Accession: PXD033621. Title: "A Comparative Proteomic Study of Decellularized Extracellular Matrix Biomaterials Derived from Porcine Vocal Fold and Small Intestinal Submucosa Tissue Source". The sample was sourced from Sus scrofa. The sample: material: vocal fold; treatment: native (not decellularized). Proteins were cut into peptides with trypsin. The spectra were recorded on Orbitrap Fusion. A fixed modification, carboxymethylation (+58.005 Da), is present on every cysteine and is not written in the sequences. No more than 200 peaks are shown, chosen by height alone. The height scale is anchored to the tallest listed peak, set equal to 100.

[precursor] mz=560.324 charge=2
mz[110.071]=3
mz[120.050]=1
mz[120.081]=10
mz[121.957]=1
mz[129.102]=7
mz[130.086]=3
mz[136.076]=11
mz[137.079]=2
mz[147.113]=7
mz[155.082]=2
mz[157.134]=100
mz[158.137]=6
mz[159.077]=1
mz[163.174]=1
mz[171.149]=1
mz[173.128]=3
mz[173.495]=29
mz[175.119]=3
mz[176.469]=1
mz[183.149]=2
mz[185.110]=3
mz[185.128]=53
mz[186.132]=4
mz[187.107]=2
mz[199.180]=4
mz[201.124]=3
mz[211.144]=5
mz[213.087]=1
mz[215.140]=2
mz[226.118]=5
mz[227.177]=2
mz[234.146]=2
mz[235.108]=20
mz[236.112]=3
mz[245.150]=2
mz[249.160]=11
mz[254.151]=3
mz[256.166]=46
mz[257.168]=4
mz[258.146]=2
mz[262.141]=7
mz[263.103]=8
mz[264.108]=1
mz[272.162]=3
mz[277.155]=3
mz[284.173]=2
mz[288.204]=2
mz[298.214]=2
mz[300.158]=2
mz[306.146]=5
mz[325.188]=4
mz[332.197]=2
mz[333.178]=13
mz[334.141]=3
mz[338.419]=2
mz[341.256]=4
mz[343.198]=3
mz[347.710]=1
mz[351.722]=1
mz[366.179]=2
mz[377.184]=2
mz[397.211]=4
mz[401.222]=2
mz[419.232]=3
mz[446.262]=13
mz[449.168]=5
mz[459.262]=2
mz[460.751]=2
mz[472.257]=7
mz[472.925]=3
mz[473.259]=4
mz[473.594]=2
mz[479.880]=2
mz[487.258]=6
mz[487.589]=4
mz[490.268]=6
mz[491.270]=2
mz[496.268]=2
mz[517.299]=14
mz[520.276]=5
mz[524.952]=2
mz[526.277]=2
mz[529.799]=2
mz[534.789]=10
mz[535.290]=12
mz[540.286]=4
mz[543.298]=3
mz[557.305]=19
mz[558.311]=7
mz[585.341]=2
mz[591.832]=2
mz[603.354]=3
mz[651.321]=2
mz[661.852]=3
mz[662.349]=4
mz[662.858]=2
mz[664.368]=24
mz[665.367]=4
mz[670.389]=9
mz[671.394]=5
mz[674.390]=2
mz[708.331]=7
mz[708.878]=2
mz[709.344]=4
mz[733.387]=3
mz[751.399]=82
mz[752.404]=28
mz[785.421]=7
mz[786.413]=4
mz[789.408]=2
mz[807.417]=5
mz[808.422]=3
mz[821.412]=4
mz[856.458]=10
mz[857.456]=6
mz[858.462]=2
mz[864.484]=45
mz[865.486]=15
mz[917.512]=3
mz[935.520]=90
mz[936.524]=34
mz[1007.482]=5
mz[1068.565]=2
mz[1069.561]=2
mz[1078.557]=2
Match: ALALSFALADK [99%]
Modified residues: none
Elemental formula: C52H86N12O15
Calculated monoisotopic mass: 1118.6336 Da
Cleavages seen: 9 of 10
Residues whose order the peaks leave open: A1-L2
Fragment annotation: 120.08 immonium F | 129.10 y(1)-H2O | 130.09 y(1)-NH3 | 147.11 y(1) | 157.13 a(2) | 158.14 a(2) iso1 | 173.13 internal-LS-CO | 185.13 b(2) | 186.13 b(2) iso1 | 201.12 internal-LS | 235.11 internal-SF | 236.11 internal-SF iso1 | 254.15 internal-ALS-H2O | 256.17 b(3) | 257.17 b(3) iso1 | 262.14 y(2) | 272.16 internal-ALS | 298.21 internal-LAL | 300.16 internal-LAD | 306.15 internal-SFA | 332.20 internal-FAL | 333.18 y(3) | 419.23 internal-ALSF | 446.26 y(4) | 459.26 y(9)-H2O²⁺ | 517.30 y(5) | 585.34 b(6)-H2O | 603.35 b(6) | 664.37 y(6) | 665.37 y(6) iso1 | 674.39 b(7) | 733.39 y(7)-H2O | 751.40 y(7) | 752.40 y(7) iso1 | 864.48 y(8) | 865.49 y(8) iso1 | 917.51 y(9)-H2O | 935.52 y(9) | 936.52 y(9) iso1